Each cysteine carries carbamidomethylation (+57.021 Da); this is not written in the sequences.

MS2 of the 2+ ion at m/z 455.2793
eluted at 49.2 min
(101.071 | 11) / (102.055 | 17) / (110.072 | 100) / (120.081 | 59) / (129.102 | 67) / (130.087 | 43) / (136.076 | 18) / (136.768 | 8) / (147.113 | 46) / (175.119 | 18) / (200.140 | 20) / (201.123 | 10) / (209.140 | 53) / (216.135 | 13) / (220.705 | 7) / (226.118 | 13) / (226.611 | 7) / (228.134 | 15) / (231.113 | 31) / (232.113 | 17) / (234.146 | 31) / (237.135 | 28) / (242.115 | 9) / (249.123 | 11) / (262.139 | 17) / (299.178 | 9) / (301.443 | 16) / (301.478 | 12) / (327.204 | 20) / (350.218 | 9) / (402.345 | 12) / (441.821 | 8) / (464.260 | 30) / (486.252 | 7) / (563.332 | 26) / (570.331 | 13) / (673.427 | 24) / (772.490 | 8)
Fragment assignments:
| m/z | ion |
|---|---|
| 147.113 | y1 |
| 234.146 | y2 |
| 673.427 | y6 |
| 772.490 | y7 |
| 237.135 | b2 |
| 350.218 | b3 |
| 464.260 | b4 |
| 563.332 | b5 |
| 129.102 | y1-H2O |
| 130.087 | y1-NH3 |
| 216.135 | y2-H2O |
| 209.140 | a2 |
| 200.140 | int LN-CO |
| 201.123 | int LS |
| 228.134 | int LN |
| 327.204 | int VLN |
| 110.072 | imm H |
Potential peptides:
1. HVLNVLSK	very high
Matched intensity: 63%
Cleavages seen: 7 of 7
Precursor neutral mass: 908.544 Da
Stretches of unproven order: none

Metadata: Sample species: Sus scrofa domesticus. Proteolysis was carried out with trypsin. MS/MS on Q Exactive HF, fragmentation by HCD.